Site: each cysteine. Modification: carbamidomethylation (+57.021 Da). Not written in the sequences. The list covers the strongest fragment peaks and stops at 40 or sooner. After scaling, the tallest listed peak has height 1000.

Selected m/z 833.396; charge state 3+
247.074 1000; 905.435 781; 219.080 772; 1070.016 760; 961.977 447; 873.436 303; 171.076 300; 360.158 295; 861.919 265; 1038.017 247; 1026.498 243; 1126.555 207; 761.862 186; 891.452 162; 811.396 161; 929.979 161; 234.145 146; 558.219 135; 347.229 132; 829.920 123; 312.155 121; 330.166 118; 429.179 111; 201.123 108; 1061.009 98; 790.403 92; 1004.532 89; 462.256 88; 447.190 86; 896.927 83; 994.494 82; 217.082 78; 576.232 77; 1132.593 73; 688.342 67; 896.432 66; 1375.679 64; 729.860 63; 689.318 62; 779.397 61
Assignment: DMLSELSTVM(ox)NEQITGRDDLSK (99%)
PTMs: oxidation on M10; Formula: C101H172N28O41S2; Theoretical neutral mass: 2497.1676 Da; Bond coverage: 16 of 21; Protein match: Dedicator of cytokinesis protein 10 (DOCK10, Q96BY6); Measured neutral mass: 2497.166 Da
Explained peaks: b2 = 247.074; y16++ = 905.435; a2 = 219.080; y19++ = 1070.016; y17++ = 961.977; y8-H2O = 873.436; b3 = 360.158; y15++ = 861.919; y19-CH4SO++ = 1038.017; y18++ = 1026.498; y20++ = 1126.555; y13++ = 761.862; y8 = 891.452; y14++ = 811.396; y17-CH4SO++ = 929.979; y2 = 234.145; b5-H2O = 558.219; y3 = 347.229; y15-CH4SO++ = 829.920; internal-LSE-H2O = 312.155; internal-LSE = 330.166; b4-H2O = 429.179; internal-LS = 201.123; y19-H2O++ = 1061.009; y7 = 790.403; y9 = 1004.532; y4 = 462.256; b4 = 447.190; y16-NH3++ = 896.927; y18-CH4SO++ = 994.494; internal-SE = 217.082; b5 = 576.232; y10 = 1132.593; y12++ = 688.342; y16-H2O++ = 896.432; y12 = 1375.679; y13-CH4SO++ = 729.860; b6 = 689.318; y14-CH4SO++ = 779.397

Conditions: Organism(s): Homo sapiens. Proteins were cut into peptides with trypsin. Spectra were acquired by HCD fragmentation.